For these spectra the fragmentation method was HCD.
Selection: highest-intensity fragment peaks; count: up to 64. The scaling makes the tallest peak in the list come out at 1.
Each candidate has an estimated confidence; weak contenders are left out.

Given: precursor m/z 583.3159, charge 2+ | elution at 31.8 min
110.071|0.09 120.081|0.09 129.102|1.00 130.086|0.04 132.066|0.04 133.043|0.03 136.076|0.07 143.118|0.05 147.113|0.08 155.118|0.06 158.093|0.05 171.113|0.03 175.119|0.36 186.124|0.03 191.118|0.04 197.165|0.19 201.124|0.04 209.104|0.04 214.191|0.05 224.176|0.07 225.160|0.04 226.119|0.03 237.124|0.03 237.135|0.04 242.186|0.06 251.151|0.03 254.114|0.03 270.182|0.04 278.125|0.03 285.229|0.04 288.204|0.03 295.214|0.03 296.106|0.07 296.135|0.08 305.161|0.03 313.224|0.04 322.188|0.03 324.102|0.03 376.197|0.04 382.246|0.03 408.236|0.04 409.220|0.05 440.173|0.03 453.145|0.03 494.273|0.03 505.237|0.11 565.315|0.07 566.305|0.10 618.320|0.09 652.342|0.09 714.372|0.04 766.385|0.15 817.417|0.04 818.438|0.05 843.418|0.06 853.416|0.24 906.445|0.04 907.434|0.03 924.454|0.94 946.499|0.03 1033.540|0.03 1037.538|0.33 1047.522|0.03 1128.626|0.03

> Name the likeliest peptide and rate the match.
- KIASNSATAFR	0.90

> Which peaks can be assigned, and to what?
immonium F: 120.081
y1-NH3: 158.093
y1: 175.119
a2: 214.191
b2-H2O: 224.176
b2-NH3: 225.160
b2: 242.186
a3: 285.229
b3-H2O: 295.214
y2-NH3: 305.161
b3: 313.224
y2: 322.188
y3-NH3: 376.197
b4-H2O: 382.246
y4: 494.273
y5: 565.315
y6: 652.342
y7: 766.385
y8: 853.416
y9-H2O: 906.445
y9-NH3: 907.434
y9: 924.454
y10: 1037.538

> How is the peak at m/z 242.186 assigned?
The peak at m/z 242.186 is assigned to b2, which represents the first 2 residues (KI), charge 1+.

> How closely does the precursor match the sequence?
The m/z should be 583.3198 in theory, so the error is -6.7 ppm.

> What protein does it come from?
Collagen alpha-3(VI) chain (COL6A3, P12111), residues 1788 to 1798.

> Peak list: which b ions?
b2 and b3.